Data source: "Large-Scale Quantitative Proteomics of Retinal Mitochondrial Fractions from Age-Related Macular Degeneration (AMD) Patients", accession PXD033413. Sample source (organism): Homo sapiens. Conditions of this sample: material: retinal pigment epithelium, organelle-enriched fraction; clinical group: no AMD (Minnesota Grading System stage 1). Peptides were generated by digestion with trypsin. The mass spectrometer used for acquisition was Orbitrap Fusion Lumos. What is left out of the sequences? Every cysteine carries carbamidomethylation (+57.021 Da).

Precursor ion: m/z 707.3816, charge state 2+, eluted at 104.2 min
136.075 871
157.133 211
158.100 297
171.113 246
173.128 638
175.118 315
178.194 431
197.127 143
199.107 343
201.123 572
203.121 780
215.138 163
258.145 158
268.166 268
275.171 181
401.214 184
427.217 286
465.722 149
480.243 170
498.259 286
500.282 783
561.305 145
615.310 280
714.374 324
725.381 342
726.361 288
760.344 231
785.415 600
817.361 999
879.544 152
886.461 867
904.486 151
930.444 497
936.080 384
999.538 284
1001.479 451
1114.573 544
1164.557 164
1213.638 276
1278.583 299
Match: SLVDLTAVDVPT[Formyl]R
Conf.: good
Not ruled out: n/a
PTMs: formylation on T12; Molecular formula: C61H104N16O22; Theoretical neutral mass: 1412.7511 Da; Precursor error: -1.7 ppm; Share of listed intensity explained: 38%; Bonds covered: 10 of 12; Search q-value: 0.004; Species: Homo sapiens; Observed mass: 1412.749 Da; Residues the ladder does not order: S1-L2, P11-T12
Fragment matches: 886.461 -> y(8)+, 500.282 -> y(4)+, 173.128 -> a(2)+, 785.415 -> y(7)+, 201.123 -> b(2)+, 1114.573 -> y(10)+, 714.374 -> y(6)+, 175.118 -> y(1)+, 999.538 -> y(9)+, 615.310 -> y(5)+, 1213.638 -> y(11)+, 401.214 -> y(3)+